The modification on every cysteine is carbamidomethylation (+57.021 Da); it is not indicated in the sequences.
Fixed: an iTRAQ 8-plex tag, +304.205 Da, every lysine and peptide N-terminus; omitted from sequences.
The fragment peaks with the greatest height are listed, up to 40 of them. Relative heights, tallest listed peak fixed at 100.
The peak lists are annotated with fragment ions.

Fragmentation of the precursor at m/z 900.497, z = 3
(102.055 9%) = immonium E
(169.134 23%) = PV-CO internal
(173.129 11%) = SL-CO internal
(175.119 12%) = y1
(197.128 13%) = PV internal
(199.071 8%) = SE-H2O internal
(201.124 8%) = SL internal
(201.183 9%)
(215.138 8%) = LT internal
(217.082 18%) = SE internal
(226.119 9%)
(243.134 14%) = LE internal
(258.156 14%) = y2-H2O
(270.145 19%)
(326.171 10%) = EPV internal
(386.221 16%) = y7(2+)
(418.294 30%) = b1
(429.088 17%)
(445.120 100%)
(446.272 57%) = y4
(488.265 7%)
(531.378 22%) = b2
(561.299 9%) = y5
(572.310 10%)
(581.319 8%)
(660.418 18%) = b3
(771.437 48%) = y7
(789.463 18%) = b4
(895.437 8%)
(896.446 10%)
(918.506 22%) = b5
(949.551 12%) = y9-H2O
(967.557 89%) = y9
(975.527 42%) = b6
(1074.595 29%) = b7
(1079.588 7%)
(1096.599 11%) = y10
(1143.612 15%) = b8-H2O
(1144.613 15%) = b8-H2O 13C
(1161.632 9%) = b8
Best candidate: LLEEEGVSLSELEPVPLDGLTR
Match confidence: near certain, 99%
Mods: only the fixed ones; Calculated monoisotopic mass: 2698.4583 Da; Source protein: Cytosolic iron-sulfur assembly component 3 (Ciao3, Q5BK18); Position in protein: 280-301

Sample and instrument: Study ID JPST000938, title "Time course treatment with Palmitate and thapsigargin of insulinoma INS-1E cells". Organism of origin: Rattus rattus. Recorded for this sample: material: INS-1E insulinoma cells; strain: INS-1E. The protease used was trypsin. Fragmentation by HCD; spectra measured on LTQ Orbitrap Velos.